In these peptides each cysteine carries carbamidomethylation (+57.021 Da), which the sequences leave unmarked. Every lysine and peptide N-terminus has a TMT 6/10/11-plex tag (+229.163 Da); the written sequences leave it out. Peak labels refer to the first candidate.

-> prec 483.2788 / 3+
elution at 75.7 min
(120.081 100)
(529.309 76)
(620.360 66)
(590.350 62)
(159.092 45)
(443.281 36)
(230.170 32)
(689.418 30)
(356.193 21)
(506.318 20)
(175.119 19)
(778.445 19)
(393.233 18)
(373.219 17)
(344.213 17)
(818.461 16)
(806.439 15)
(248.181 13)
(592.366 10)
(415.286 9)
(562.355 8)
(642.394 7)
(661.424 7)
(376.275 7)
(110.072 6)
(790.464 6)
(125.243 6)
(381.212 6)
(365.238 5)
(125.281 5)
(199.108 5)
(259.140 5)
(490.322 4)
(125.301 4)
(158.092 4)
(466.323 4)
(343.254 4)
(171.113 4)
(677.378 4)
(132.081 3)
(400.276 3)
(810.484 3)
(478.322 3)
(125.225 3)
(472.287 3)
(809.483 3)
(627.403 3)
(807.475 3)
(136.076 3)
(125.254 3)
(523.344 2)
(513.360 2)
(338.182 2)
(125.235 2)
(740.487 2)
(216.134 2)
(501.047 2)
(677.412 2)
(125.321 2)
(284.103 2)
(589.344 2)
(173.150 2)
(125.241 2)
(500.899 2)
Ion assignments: 136.076: imm(Y), 158.092: y1-NH3, 159.092: imm(W), 171.113: internal IG, 175.119: y1, 199.108: internal PT, 230.170: cleaved tag, 259.140: y2-NH3, 356.193: y3-NH3, 365.238: a1, 373.219: y3, 393.233: b1, 472.287: y4, 478.322: a2, 506.318: b2, 529.309: y5, 592.366: a3, 620.360: b3, 642.394: y6, 778.445: a4, 806.439: b4
Candidate: YLNWIGVPTR
Estimated probability: 0.99
Mods: only the fixed ones | Mass error: -2.8 ppm | Explained intensity: 49% | Bond coverage: 8 of 9

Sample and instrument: The analysed material came from Gadus morhua. Conditions of this sample: material: liver. The peptides result from digestion with trypsin. For these measurements the instrument was Q Exactive and fragmentation was done by HCD.